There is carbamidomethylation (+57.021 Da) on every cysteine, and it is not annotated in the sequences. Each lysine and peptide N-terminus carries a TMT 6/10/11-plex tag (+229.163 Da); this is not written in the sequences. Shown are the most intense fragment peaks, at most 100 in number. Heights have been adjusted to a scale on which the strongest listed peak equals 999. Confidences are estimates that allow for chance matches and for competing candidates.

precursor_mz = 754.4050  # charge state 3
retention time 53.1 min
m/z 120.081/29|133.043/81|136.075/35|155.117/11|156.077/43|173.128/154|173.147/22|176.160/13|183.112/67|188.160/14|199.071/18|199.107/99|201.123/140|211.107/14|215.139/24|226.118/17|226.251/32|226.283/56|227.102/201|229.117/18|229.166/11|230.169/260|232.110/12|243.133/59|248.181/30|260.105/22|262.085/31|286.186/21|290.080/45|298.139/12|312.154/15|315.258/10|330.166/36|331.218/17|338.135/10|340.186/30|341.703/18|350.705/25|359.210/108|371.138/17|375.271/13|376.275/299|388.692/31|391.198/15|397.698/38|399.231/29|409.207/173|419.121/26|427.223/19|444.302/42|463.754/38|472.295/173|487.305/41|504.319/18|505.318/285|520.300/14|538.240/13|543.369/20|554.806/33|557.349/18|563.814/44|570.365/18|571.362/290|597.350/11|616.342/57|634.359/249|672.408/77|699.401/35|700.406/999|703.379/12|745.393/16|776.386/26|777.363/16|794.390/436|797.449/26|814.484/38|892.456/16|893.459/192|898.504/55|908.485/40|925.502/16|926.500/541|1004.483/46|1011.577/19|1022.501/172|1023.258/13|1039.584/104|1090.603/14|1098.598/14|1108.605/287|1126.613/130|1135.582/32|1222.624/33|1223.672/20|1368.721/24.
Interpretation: EIVEPELSIEVCEEK
P(correct): 99%
Modifications: only the fixed ones
Theoretical neutral mass: 2260.1914 Da
Backbone bonds with an ion: 13 of 14
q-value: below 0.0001
From protein: Cytoskeleton-associated protein 5 (CKAP5, Q14008)
Position in protein: 581-595
Neutral mass: 2260.193 Da
Order not shown by the fragments: P5-E6
Matched peaks: 133.043 -> C(cam) immonium, 173.128 -> internal-LS-CO, 183.112 -> internal-LS-H2O, 199.107 -> internal-EP-CO, 201.123 -> internal-LS, 211.107 -> internal-VE-H2O, 215.139 -> internal-EL-CO, 227.102 -> internal-EP, 229.117 -> internal-VE, 230.169 -> intact tag, 232.110 -> internal-VC-CO, 243.133 -> internal-EL, 260.105 -> internal-VC, 262.085 -> internal-CE-CO, 290.080 -> internal-CE, 312.154 -> internal-ELS-H2O, 330.166 -> internal-ELS, 331.218 -> a1+, 340.186 -> internal-PEL, 359.210 -> b1+, 376.275 -> y1+, 388.692 -> y4-H2O++, 397.698 -> y4++, 419.121 -> internal-CEE, 444.302 -> a2+, 472.295 -> b2+, 487.305 -> y2-H2O+, 505.318 -> y2+, 543.369 -> a3+, 571.362 -> b3+, 616.342 -> y3-H2O+, 634.359 -> y3+, 672.408 -> a4+, 700.406 -> b4+, 776.386 -> y4-H2O+, 777.363 -> y4-NH3+, 794.390 -> y4+, 893.459 -> y5+, 898.504 -> a6+, 908.485 -> b6-H2O+, 926.500 -> b6+, 1004.483 -> y6-H2O+, 1022.501 -> y6+, 1039.584 -> b7+, 1108.605 -> b8-H2O+, 1126.613 -> b8+, 1135.582 -> y7+, 1222.624 -> y8+

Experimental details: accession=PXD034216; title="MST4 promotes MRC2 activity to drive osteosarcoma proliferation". Source species: Homo sapiens. The sample was digested using trypsin. MS2 spectra: HCD, acquired on Orbitrap Fusion.